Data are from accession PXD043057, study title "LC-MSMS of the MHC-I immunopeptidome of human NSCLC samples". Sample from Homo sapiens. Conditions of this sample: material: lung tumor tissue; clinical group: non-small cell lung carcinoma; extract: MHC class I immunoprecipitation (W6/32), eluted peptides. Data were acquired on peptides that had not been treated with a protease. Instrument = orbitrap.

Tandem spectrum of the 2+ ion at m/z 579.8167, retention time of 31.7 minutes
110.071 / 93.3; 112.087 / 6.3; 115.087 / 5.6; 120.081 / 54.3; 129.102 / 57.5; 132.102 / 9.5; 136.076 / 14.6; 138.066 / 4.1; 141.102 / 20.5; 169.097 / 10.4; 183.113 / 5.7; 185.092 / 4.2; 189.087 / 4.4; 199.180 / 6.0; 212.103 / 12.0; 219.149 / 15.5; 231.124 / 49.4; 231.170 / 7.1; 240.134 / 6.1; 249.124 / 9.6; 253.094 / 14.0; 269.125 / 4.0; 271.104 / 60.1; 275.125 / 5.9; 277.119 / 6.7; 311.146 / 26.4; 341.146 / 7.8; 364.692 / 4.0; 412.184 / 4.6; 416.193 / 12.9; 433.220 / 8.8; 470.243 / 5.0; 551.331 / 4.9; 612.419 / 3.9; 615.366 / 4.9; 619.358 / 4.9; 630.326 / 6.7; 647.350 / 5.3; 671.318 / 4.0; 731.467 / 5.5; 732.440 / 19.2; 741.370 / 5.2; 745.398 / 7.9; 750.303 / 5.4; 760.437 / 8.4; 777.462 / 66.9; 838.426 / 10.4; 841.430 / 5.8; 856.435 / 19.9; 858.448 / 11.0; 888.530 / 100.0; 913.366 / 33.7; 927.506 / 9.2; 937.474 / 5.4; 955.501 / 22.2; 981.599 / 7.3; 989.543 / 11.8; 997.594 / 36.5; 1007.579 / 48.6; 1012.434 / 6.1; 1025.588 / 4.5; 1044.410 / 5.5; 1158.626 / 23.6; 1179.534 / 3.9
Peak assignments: 110.071 immonium H, 112.087 immonium R-NH3, 120.081 immonium F, 249.124 a(2), 253.094 y(2)-H2O, 271.104 y(2), 277.119 b(2), 416.193 b(3)-NH3, 433.220 b(3), 619.358 a(5), 630.326 b(5)-NH3, 647.350 b(5), 732.440 a(6), 760.437 b(6), 888.530 b(7), 997.594 a(8), 1007.579 b(8)-H2O, 1025.588 b(8), 1158.626 parent
Candidates:
1. FERLTLKHD	98%
Modified residues: none
Chemical formula: C52H83N15O15
Theoretical neutral mass: 1157.6193 Da
Mass error: -0.4 ppm
Bonds covered: 6 of 8
From protein: Ferritin light chain (FTL, P02792)
Protein positions: 167-175
Species: Homo sapiens
Precursor neutral mass: 1157.619 Da
Order taken from the database: F1-E2, L4-T5